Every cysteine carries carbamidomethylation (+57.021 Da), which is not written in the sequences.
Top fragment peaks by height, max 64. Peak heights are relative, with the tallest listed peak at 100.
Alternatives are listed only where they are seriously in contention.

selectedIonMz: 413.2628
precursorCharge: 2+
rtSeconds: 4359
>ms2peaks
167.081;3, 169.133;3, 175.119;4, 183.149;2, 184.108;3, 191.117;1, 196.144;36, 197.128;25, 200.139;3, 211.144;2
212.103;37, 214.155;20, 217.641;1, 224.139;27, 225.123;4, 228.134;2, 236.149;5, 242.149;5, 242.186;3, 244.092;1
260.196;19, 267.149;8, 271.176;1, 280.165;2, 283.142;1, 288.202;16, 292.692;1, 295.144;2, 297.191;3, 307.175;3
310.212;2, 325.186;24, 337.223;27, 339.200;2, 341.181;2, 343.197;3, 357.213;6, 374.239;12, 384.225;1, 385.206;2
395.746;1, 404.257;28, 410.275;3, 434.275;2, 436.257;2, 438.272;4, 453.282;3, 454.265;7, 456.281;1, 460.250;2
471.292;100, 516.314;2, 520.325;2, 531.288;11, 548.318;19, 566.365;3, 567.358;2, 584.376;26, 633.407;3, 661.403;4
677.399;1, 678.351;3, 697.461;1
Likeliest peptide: QIIPNLK (prob. 0.99)
Mass error: -1.1 ppm; Share of listed intensity explained: 72%; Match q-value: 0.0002; Source protein: inorganic diphosphatase (ppaC, Q5LNQ6); Residues: 299-305
Explained peaks:
* 183.149 = int IP-CO
* 184.108 = int PN-CO
* 200.139 = int NL-CO
* 211.144 = int IP
* 212.103 = int PN
* 214.155 = a_2
* 224.139 = b_2-H2O
* 225.123 = b_2-NH3
* 228.134 = int NL
* 236.149 = y_4 2+
* 242.149 = b_2
* 242.186 = y_2-H2O
* 260.196 = y_2
* 292.692 = y_5 2+
* 325.186 = int IPN
* 337.223 = b_3-H2O
* 357.213 = y_3-NH3
* 374.239 = y_3
* 404.257 = p-H2O 2+
* 434.275 = b_4-H2O
* 438.272 = int IIPN
* 453.282 = y_4-H2O
* 454.265 = y_4-NH3
* 471.292 = y_4
* 548.318 = b_5-H2O
* 584.376 = y_5
* 661.403 = b_6-H2O
* 697.461 = y_6

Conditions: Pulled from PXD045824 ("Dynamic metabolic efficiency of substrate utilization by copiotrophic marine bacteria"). The study's record names Alteromonas macleodii and Ruegeria pomeroyi DSS-3. Conditions of this sample: strain: DSS-3; material: cells; medium: acetate. Protein digestion was performed with trypsin. Instrument: Orbitrap Fusion.